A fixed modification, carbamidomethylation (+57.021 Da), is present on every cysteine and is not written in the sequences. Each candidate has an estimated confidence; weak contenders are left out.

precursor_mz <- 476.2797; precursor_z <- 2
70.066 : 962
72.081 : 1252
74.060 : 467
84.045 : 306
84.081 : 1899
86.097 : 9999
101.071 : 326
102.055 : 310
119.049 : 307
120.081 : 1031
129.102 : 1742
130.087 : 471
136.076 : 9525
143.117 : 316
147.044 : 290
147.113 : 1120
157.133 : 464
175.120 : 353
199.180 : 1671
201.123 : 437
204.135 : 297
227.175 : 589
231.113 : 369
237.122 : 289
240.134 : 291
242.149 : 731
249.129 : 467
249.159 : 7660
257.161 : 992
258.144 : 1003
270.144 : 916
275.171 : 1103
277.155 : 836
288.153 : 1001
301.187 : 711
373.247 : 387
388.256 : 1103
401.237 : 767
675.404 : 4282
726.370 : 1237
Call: YISSIIQK
Confidence: 99%
Not ruled out: none in contention
Modifications: none; Elemental formula: C44H74N10O13; Precursor error: +1.2 ppm; Bond coverage: 4 of 7; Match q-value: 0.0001; Source protein: DNA-binding response regulator, luxR family protein (BATR1942_00905, A0ABN3Z569); Location: 172-179; Species: Bacillus atrophaeus; Order taken from the database: Y1-I2, S3-I5
Peak assignments: 84.045 (immonium Q-NH3), 84.081 (immonium K-NH3), 86.097 (immonium L/I), 101.071 (immonium Q), 129.102 (y1-H2O), 130.087 (y1-NH3), 136.076 (immonium Y), 147.113 (y1), 199.180 (II-CO internal), 201.123 (IS internal), 227.175 (II internal), 242.149 (IQ internal), 249.159 (a2), 257.161 (y2-H2O), 258.144 (y2-NH3), 270.144 (ISS-H2O internal), 275.171 (y2), 277.155 (b2), 288.153 (ISS internal), 388.256 (y3), 401.237 (ISSI internal), 675.404 (y6)

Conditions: The sample was sourced from Bacillus atrophaeus ATCC 9372. Conditions of this sample: strain: ATCC 9372; material: spores; extract: SDS-PAGE single band, trypsin digest. The sample was digested using trypsin. MS used: Q Exactive HF.